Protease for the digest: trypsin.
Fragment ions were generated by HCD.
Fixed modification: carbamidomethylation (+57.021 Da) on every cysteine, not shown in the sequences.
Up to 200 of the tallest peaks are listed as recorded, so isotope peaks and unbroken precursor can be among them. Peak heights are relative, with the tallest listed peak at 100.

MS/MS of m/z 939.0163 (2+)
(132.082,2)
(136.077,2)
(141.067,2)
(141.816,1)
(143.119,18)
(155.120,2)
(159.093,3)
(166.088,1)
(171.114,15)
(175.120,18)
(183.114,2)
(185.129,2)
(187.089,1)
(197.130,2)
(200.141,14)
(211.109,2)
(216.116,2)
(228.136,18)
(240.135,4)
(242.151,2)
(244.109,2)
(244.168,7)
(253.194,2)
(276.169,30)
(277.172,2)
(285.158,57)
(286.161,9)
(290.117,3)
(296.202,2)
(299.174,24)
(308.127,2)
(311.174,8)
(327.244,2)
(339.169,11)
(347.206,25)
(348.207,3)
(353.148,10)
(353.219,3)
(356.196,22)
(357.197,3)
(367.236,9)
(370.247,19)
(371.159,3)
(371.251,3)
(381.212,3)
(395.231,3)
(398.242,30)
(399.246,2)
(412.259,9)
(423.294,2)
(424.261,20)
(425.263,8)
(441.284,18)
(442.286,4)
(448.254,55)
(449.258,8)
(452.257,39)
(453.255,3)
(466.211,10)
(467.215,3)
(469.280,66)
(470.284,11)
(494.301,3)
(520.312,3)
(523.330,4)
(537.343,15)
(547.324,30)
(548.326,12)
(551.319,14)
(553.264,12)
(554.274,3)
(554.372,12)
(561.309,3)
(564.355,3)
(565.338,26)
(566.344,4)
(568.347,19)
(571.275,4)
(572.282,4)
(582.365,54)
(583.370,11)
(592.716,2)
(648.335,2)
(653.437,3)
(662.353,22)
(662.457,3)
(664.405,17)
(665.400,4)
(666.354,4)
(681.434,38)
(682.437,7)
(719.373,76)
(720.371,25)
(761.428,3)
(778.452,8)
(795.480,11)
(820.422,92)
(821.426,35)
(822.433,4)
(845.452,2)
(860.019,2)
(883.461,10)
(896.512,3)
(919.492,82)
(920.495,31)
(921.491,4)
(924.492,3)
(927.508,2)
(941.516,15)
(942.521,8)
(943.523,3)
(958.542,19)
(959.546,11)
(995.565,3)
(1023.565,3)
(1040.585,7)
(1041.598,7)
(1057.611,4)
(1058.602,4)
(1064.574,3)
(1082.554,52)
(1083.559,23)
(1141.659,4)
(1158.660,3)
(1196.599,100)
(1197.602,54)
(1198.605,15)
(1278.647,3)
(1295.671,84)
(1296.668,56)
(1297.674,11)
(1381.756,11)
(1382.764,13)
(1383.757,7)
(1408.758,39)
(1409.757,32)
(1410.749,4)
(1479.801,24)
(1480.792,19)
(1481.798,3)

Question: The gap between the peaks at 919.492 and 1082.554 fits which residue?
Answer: The gap equals 163.062 and corresponds to tyrosine (Y), which has a residue mass of 163.063.

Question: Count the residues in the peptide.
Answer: Its length is 18 residues.

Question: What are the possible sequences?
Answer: GINIAIVNYVTGN[Deamidated]VTATR, 99%

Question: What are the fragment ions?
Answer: 1196.599 (y11+), 820.422 (y8+), 1295.671 (y12+), 919.492 (y9+), 719.373 (y7+), 469.280 (b5+), 285.158 (b3+), 1296.668 (y12+ M+1), 448.254 (y4+), 582.365 (b6+), 1197.602 (y11+ M+1), 1082.554 (y10+), 1408.758 (y13+), 452.257 (b5-NH3+), 681.434 (b7+), 821.426 (y8+ M+1), 1409.757 (y13+ M+1), 920.495 (y9+ M+1), 547.324 (y5+), 398.242 (b4+), 276.169 (y2+), 565.338 (b6-NH3+), 347.206 (y3+), 720.371 (y7+ M+1), 1479.801 (y14+), 299.174 (internal-NIA), 1083.559 (y10+ M+1), 662.353 (y6+), 370.247 (a4+), 1480.792 (y14+ M+1), 958.542 (b9+), 175.120 (y1+), 228.136 (internal-IN), 143.119 (a2+), 441.284 (a5+), 664.405 (b7-NH3+), 1198.605 (y11+ M+2), 171.114 (b2+), 941.516 (b9-NH3+), 200.141 (internal-IN-CO), 554.372 (a6+), 548.326 (y5+ M+1), 795.480 (b8+), 583.370 (b6+ M+1), 470.284 (b5+ M+1), 959.546 (b9+ M+1), 1297.674 (y12+ M+2), 412.259 (internal-INIA), 286.161 (b3+ M+1), 778.452 (b8-NH3+), 449.258 (y4+ M+1), 942.521 (b9-NH3+ M+1), 1040.585 (b10-NH3+), 682.437 (b7+ M+1), 1410.749 (y13+ M+2), 822.433 (y8+ M+2), 921.491 (y9+ M+2), 566.344 (b6-NH3+ M+1), 442.286 (a5+ M+1), 1057.611 (b10+), 943.523 (b9-NH3+ M+2), 1158.660 (b11+), 653.437 (a7+), 1481.798 (y14+ M+2), 348.207 (y3+ M+1), 1278.647 (y12-NH3+), 371.251 (a4+ M+1), 564.355 (b6-H2O+), 381.212 (b4-NH3+), 845.452 (y16-NH3++), 648.335 (y12++), 136.077 (immonium Y), 399.246 (b4+ M+1), 277.172 (y2+ M+1), 185.129 (internal-IA)